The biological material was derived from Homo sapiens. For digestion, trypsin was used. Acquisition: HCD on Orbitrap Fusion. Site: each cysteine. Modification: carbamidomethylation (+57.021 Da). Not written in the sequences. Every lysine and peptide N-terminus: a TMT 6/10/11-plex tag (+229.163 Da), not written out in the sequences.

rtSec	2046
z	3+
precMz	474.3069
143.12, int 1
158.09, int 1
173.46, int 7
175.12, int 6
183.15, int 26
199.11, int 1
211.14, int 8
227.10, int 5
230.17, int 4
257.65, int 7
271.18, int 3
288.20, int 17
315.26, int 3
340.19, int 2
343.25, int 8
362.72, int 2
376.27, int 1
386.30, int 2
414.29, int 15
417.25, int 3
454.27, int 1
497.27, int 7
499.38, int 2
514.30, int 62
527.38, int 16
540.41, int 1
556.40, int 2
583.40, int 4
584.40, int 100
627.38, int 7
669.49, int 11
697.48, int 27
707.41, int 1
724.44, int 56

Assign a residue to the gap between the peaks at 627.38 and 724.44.
Observed 97.06, residue mass 97.05, matched to proline (P).

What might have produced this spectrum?
#1 LALGIPLPELR (0.99)

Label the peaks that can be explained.
y1-NH3	158.09
y1	175.12
internal IP-CO	183.15
internal PE-CO	199.11
internal IP	211.14
internal PE	227.10
intact tag	230.17
y4^2	257.65
y2-NH3	271.18
y2	288.20
a1	315.26
internal LPE	340.19
b1	343.25
y6^2	362.72
a2	386.30
b2	414.29
y3	417.25
y4-NH3	497.27
a3	499.38
y4	514.30
b3	527.38
a4	556.40
b4	584.40
y5	627.38
a5	669.49
b5	697.48
y6-NH3	707.41
y6	724.44

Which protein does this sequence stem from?
Multifunctional protein CAD (CAD, P27708), residues 709 to 719.